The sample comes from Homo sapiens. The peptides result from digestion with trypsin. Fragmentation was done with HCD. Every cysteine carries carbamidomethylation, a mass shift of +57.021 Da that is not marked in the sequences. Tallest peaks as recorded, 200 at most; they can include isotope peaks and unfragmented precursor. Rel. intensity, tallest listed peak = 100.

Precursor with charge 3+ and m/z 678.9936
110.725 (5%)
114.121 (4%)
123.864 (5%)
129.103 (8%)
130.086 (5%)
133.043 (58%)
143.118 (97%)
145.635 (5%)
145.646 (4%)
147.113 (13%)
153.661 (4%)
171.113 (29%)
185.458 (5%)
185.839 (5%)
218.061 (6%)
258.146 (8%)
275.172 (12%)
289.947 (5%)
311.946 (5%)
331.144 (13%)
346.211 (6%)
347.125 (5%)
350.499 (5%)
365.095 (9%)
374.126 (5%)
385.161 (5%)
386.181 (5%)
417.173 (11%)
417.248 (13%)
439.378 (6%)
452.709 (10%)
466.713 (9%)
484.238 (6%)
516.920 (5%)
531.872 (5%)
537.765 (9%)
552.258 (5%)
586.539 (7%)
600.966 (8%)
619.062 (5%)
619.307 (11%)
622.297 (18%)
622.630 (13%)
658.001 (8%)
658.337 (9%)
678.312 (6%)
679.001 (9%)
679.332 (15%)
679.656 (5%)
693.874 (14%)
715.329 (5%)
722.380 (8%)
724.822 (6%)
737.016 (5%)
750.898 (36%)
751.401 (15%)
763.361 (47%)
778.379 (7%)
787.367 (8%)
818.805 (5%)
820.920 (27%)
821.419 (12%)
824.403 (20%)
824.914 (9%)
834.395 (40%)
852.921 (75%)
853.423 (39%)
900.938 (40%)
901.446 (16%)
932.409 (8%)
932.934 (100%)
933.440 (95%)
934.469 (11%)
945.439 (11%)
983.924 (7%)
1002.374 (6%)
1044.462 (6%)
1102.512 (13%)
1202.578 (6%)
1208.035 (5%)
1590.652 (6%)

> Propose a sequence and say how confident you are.
  GLCGM(ox)GGPRTVVAGSSDAAQK, very strong

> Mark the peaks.
y1 147.113; y2 275.172; y3 346.211; y4 417.248; y6 619.307; y8 763.361; y9 834.395; y14^2+ 693.874; y15^2+ 722.380; y16^2+ 750.898; y17^2+ 824.403; y18^2+ 852.921; y19^2+ 932.934; y19^3+ 622.297; b2 171.113; b3 331.144; b11 1102.512; y1-18 129.103; y1-17 130.086; y2-17 258.146; y18-64^2+ 820.920; y19-64^2+ 900.938; a2 143.118; int. CG 218.061; int. CGM(ox) 365.095; immonium C(cam) 133.043; y19^3+ M+1 622.630; y16^2+ M+1 751.401; y18-64^2+ M+1 821.419; y18^2+ M+1 853.423; y19-64^2+ M+1 901.446; y19^2+ M+1 933.440